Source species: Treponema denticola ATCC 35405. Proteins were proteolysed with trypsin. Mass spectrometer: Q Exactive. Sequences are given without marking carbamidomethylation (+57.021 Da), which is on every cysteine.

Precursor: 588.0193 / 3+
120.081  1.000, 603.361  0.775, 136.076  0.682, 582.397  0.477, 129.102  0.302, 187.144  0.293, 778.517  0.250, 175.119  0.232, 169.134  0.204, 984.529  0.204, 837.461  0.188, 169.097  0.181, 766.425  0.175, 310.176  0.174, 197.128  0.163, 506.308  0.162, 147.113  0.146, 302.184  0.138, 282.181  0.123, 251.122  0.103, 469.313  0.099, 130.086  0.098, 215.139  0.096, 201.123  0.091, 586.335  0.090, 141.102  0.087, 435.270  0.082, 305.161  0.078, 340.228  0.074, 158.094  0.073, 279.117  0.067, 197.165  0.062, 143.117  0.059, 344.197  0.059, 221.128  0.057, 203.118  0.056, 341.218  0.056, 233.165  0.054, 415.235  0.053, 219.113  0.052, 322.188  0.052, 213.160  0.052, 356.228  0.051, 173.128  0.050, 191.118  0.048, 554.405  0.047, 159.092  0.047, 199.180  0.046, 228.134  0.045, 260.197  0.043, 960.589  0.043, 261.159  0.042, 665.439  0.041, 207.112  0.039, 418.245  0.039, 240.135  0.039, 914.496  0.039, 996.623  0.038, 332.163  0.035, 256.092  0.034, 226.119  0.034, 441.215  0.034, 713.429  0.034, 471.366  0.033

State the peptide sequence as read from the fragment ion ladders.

From precursor m/z 588.0193 and charge 3+, the neutral mass comes to 1761.036 Da.

y ladder as read from the C-terminus, with water plus a proton (19.018) as the base:
y1 175.119: +156.101 = R
y2 322.188: +147.069 = F
y3 435.270: +113.082 = L/I
y4 506.308: +71.038 = A
y5 603.361: +97.053 = P
y6 766.425: +163.064 = Y
y7 837.461: +71.036 = A
y8 984.529: +147.068 = F
The last y ion falls 777.51 short of MH+, which corresponds to an unread stretch

b ladder, starting at 1.007 for a proton, read from the N-terminus:
b? 356.228: +355.221 = an unread stretch
b? 469.313: +113.085 = L/I
b? 582.397: +113.084 = L/I
b? 778.517: +196.120 = a gap that fits P + V (order open)
b? 996.623: +218.106 = a gap that fits A + F (order open)

From these steps alone: <gap 355.221>LL<gap 196.120>FAYPALFR. L stands for leucine or isoleucine, which have the same mass.

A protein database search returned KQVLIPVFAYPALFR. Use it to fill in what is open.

KQV accounts for the 355.221 gap (calc. 355.222).
PV accounts for the 196.120 gap (calc. 196.121).
Total: 1761.034 Da calculated, 1761.036 Da from the precursor.

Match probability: 0.99
Annotated peaks: 120.081 -> b2-H2O^2, 136.076 -> Y immonium, 141.102 -> internal PA-CO, 158.094 -> y1-NH3, 169.097 -> internal PA, 169.134 -> internal PV-CO, 175.119 -> y1, 191.118 -> internal FA-CO, 197.128 -> internal PV, 213.160 -> internal VL, 219.113 -> internal FA, 228.134 -> internal QV, 233.165 -> internal LF-CO, 240.135 -> b2-NH3, 261.159 -> internal LF, 282.181 -> internal PAL, 302.184 -> y5^2, 305.161 -> y2-NH3, 322.188 -> y2, 332.163 -> internal AYP, 340.228 -> b6^2, 341.218 -> internal QVL, 344.197 -> internal PVF, 356.228 -> b3, 415.235 -> internal PVFA, 418.245 -> y3-NH3, 435.270 -> y3, 469.313 -> b4, 506.308 -> y4, 554.405 -> a5, 582.397 -> b5, 586.335 -> y5-NH3, 603.361 -> y5, 766.425 -> y6, 778.517 -> b7, 837.461 -> y7, 984.529 -> y8, 996.623 -> b9